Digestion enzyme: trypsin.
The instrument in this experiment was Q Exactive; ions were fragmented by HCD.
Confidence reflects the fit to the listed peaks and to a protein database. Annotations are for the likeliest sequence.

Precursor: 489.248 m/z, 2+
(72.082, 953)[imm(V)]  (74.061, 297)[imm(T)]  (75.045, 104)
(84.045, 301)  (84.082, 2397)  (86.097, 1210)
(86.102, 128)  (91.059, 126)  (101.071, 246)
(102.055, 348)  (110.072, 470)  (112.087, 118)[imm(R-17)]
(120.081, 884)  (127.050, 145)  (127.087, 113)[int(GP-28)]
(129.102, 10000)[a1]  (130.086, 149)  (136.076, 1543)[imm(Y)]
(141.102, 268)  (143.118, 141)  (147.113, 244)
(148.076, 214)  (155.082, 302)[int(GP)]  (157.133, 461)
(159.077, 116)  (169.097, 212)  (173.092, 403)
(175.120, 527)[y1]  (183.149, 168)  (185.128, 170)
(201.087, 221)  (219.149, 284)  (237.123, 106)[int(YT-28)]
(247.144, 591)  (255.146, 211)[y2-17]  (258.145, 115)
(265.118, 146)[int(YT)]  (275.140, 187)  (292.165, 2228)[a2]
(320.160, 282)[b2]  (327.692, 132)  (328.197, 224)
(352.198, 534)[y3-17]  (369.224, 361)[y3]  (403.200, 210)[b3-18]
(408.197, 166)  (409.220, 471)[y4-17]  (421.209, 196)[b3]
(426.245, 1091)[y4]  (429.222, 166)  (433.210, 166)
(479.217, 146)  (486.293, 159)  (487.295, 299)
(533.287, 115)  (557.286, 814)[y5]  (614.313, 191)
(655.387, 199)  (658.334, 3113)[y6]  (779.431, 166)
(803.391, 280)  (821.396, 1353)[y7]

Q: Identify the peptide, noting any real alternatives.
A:
- [+57.0215]-VYTMGPPR | 90%

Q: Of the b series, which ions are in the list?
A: b2 and b3.

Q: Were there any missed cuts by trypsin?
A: There are none.

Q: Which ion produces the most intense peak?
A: The peak at m/z 129.102 is a1: the first residue (V), charge 1+, minus CO.

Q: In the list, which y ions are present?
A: y1, y3, y4, y5, y6 and y7.